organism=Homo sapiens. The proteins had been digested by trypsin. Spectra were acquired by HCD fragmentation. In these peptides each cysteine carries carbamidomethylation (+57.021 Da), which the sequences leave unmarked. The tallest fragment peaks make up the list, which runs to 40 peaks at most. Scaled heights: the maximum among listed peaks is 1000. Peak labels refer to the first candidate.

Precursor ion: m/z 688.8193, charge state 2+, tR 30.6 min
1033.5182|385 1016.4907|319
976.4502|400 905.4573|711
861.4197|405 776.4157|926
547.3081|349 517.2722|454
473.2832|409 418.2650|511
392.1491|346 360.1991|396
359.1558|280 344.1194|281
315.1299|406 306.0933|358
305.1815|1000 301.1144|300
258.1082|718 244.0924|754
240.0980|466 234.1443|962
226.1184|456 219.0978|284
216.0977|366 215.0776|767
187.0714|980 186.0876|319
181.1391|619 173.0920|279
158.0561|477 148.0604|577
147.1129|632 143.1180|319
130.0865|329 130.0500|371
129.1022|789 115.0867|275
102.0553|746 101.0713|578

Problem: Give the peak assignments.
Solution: 147.1129 y1 +K | 234.1443 y2 +S | 305.1815 y3 +A | 418.2650 y4 +L | 547.3081 y5 +E | 776.4157 y7 +TQ | 905.4573 y8 +E | 1033.5182 y9 +Q | 158.0561 b2 +[Carbamyl]-GG | 215.0776 b3 +G | 344.1194 b4 +E | 129.1022 y1-H2O | 130.0865 y1-NH3 | 1016.4907 y9-NH3 | 244.0924 internal-GGE | 315.1299 internal-GEQ | 359.1558 internal-QET | 101.0713 imm Q | 102.0553 imm E

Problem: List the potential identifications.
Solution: [Carbamyl]-GGGEQETQELASK
Certainty: 0.99

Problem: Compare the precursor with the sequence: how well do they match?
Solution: m/z (calc) = 688.8181; error = +1.8 ppm.